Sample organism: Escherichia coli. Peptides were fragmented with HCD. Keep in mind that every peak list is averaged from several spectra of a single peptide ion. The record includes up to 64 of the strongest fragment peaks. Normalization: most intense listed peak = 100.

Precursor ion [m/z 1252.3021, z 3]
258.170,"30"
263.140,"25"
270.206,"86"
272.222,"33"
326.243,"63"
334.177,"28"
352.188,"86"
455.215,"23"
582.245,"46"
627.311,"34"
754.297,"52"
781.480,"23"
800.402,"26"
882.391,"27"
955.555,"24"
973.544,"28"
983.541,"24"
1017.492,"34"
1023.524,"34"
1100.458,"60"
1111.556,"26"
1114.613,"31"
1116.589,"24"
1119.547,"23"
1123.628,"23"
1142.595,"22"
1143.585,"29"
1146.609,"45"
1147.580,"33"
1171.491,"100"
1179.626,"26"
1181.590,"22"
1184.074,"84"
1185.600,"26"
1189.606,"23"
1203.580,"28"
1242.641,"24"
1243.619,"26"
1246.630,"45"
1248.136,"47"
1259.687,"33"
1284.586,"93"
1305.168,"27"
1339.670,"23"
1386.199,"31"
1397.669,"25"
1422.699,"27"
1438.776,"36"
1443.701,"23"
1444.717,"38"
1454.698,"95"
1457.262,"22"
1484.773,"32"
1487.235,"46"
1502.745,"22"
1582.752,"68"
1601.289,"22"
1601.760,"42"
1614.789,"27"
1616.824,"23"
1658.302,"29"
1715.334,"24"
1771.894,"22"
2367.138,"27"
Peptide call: VLLLDN(deam)LSDYIKPGMSVEAIQGIIASMKGDYEDR, very high
Modifications: deamidation on N6; Elemental formula: C165H268N40O55S2; Monoisotopic mass: 3753.8845 Da; Bonds covered: 18 of 33; Protein's organism: Escherichia coli; Residues whose order the peaks leave open: V1-L2, L4-D5, N6-L7, P13-I20, S26-M27, G29-D30, Y31-R34
What each peak is: y_10 (1171.491); y_13 (1454.698); y_11 (1284.586); y_22++ (1184.074); y_14 (1582.752); b_3 (326.243); y_9 (1100.458); y_6 (754.297); y_23++ (1248.136); y_4 (582.245); y_27++ (1487.235); precursor-NH3+++ (1246.630); b_10 (1147.580); y_25++ (1386.199); y_7 (882.391); y_22 (2367.138); b_22++ (1179.626); b_11-NH3 (1243.619); y_12 (1397.669); b_11-H2O (1242.641); y_31++ (1715.334); y_26++ (1443.701); y_32++ (1771.894); b_21-NH3++ (1142.595); y_29++ (1601.289); y_32+++ (1181.590)